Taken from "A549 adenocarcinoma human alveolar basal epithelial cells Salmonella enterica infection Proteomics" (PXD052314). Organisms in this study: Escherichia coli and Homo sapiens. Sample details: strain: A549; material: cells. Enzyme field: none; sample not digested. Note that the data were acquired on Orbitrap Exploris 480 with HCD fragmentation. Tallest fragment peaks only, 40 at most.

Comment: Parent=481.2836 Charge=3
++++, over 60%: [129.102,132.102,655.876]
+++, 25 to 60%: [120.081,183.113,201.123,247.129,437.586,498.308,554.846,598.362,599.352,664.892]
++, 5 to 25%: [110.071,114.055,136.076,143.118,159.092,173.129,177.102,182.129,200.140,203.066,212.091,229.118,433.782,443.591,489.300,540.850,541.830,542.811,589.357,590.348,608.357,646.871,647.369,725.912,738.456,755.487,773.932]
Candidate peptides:
1. (ac)-ALKRINKELSDL 99%
Mods: acetylation on the N-terminus | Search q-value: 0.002 | From protein: Ubiquitin-conjugating enzyme E2 D3 (UBE2D3, P61077) | Residues the ladder does not order: K3-N6
Labelled peaks: [(114.06, "b1"), (132.10, "y1"), (173.13, "internal LS-CO"), (183.11, "internal LS-H2O"), (201.12, "internal LS"), (203.07, "internal SD"), (229.12, "y2-H2O"), (247.13, "y2"), (433.78, "b7++"), (489.30, "b8-H2O++"), (498.31, "b8++"), (554.85, "b9++"), (589.36, "b10-H2O++"), (598.36, "b10++"), (599.35, "y10-H2O++"), (608.36, "y10++"), (646.87, "b11-H2O++"), (647.37, "b11-NH3++"), (655.88, "b11++"), (664.89, "y11++"), (738.46, "b6")]